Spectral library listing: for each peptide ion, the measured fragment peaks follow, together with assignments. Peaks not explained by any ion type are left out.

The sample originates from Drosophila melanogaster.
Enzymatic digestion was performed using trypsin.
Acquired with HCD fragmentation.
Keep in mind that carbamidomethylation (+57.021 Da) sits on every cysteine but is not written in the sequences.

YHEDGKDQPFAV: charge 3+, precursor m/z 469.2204
101.07 5 imm Q
110.07 20 imm H
118.09 83 y1
120.08 100 imm F
136.08 11 imm Y
189.12 34 y2
273.14 13 a2
301.13 68 b2
430.17 15 b3
478.69 19 b8-NH3 2+
487.21 18 b8 2+
535.73 10 b9 2+
545.20 8 b4
602.22 5 b5
827.34 6 b7-H2O
845.35 7 b7
973.41 10 b8
Confidence in the match: confident

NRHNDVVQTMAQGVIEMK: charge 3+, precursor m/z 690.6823
101.07 26 imm Q
104.05 28 imm M
129.10 100 y1-H2O
130.09 24 y1-NH3
147.11 60 y1
212.10 16 int(QT-H2O)
228.14 18 int(VQ)
230.11 14 int(QT)
278.15 61 y2
285.16 19 int(QGV)
319.14 90 b5 2+
368.68 59 b6 2+
389.19 24 y3-H2O
407.20 32 y3
418.21 18 b7 2+
482.24 38 b8 2+
520.28 40 y4
523.76 31 b9-H2O 2+
637.28 68 b5
676.37 51 y6
736.35 80 b6
787.41 26 y7-NH3
804.43 30 y7
807.43 26 a7
835.42 85 b7
875.47 82 y8
963.48 15 b8
1006.50 25 y9
1046.51 26 b9-H2O
1107.56 47 y10
1218.59 19 y11-NH3
1235.62 22 y11
Confidence in the match: confident

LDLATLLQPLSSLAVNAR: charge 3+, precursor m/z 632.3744
175.12 31 y1
187.14 49 int(TL-CO)
201.12 32 a2
215.14 23 int(TL)
229.12 37 b2
242.15 16 int(LQ)
286.18 15 int(LAT)
342.20 17 b3
355.24 14 int(LLQ)
459.27 44 y4
496.28 23 b5-H2O
514.29 18 b5
530.31 66 y5
609.36 17 b6-H2O
627.37 23 b6
730.42 23 y7
817.46 100 y8
930.54 20 y9
1027.59 94 y10
Confidence in the match: confident

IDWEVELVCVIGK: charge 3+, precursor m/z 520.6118
102.06 38 imm E
129.10 32 y1-H2O
130.09 20 y1-NH3
147.11 31 y1
159.09 56 imm W
186.12 24 y2-H2O
204.14 61 y2
229.12 38 b2
317.22 62 y3
359.18 25 int(VCV)
373.19 21 int(LVC)
416.29 45 y4
544.24 40 b4
576.32 100 y5
675.39 43 y6
772.36 31 b6
788.48 36 y7
Confidence in the match: confident